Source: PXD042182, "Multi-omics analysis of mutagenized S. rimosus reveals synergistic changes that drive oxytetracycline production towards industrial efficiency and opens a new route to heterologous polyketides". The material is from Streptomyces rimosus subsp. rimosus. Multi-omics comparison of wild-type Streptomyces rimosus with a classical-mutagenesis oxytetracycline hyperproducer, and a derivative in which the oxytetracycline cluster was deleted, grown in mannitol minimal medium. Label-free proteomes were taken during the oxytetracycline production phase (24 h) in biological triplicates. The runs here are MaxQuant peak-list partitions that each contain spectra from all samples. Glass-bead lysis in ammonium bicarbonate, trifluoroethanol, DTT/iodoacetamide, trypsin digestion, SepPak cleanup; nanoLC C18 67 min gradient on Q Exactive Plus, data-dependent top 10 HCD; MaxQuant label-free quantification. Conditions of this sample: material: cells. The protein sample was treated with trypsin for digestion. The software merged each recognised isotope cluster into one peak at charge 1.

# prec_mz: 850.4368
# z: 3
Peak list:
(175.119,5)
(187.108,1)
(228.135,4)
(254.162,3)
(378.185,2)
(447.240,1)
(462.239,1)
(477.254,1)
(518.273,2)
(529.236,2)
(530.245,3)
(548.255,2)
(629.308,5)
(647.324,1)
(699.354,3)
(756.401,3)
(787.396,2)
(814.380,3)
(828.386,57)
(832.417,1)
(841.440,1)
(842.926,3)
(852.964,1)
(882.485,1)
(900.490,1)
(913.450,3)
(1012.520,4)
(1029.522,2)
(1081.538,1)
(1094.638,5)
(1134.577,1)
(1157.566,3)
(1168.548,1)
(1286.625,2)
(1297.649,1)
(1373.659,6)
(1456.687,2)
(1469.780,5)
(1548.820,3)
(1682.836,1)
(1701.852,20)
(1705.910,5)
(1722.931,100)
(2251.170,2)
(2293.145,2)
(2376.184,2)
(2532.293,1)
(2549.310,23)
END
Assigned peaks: y1+ = 175.119; y6+ = 699.354; y7+ = 814.380; y8+ = 913.450; y9+ = 1012.520; b12-H2O+ = 1134.577; y23-NH3+ = 2376.184; precursor+ = 2549.310
Proposed sequence: VGTPPTVQDLGSTNGIVVDGQHTTR - 0.60; alternatively none of these - 0.40